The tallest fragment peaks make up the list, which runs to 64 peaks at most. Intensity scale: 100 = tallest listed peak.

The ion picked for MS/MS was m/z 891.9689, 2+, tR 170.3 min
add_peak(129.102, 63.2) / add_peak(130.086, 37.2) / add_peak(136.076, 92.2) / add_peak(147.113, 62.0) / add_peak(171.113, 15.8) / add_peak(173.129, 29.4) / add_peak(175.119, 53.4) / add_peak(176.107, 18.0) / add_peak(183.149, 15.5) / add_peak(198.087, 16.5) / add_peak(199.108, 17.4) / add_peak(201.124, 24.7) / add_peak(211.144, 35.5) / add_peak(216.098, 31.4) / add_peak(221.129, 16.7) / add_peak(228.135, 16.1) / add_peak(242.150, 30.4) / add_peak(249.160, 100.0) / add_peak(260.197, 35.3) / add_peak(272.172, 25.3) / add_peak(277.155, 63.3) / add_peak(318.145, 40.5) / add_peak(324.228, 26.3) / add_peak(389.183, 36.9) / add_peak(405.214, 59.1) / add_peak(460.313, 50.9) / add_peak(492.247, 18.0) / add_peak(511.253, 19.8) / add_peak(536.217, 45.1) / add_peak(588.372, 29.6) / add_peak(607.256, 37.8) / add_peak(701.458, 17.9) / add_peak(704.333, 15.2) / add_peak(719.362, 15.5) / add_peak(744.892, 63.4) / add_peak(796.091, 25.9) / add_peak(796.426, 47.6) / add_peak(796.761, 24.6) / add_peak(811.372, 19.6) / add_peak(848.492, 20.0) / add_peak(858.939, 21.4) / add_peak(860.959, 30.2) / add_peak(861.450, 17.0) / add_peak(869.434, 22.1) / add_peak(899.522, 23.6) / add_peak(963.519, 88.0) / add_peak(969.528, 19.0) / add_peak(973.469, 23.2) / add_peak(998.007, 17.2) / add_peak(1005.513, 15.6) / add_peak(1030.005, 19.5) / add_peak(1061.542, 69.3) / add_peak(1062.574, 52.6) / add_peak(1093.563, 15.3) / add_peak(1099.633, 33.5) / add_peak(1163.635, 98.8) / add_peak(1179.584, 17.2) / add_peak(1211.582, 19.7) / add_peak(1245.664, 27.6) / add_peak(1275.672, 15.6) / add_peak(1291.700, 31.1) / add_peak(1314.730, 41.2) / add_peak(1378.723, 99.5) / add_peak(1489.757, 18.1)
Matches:
- YLQSQTVDM(ox)LQSIIK - 99%
Elemental formula: C78H131N19O26S; Monoisotopic mass: 1781.9233 Da; Precursor error: -0.1 ppm; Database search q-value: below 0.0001; Protein's organism: Drosophila melanogaster; Order not shown by the fragments: Y1-L2, T6-V7, S12-I13
What each peak is:
ion	m/z
y1	147.113
y2	260.197
y4	460.313
y5	588.372
y6	701.458
y7	848.492
y8	963.519
y10	1163.635
y11	1291.700
y12	1378.723
b2	277.155
b3	405.214
b4	492.247
y1-H2O	129.102
y1-NH3	130.086
y8-CH4SO	899.522
y10-CH4SO	1099.633
y12-CH4SO	1314.730
y13-NH3	1489.757
y13-H2O^2+	744.892
a2	249.160
internal TV-CO	173.129
internal QS-H2O	198.087
internal TV	201.124
internal QS	216.098
internal LQ	242.150
internal M(ox)LQ	389.183
imm(Y)	136.076

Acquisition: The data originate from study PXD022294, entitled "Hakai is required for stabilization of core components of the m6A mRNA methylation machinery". The analysed material came from Drosophila melanogaster. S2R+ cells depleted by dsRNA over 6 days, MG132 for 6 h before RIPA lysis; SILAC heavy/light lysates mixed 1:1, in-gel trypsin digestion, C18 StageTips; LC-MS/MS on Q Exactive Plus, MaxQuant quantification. Sample conditions: strain: S2R+; material: cells; genotype: control knockdown (lacZ dsRNA). Proteolytic enzyme: trypsin. Which instrument and fragmentation? Q Exactive Plus and HCD.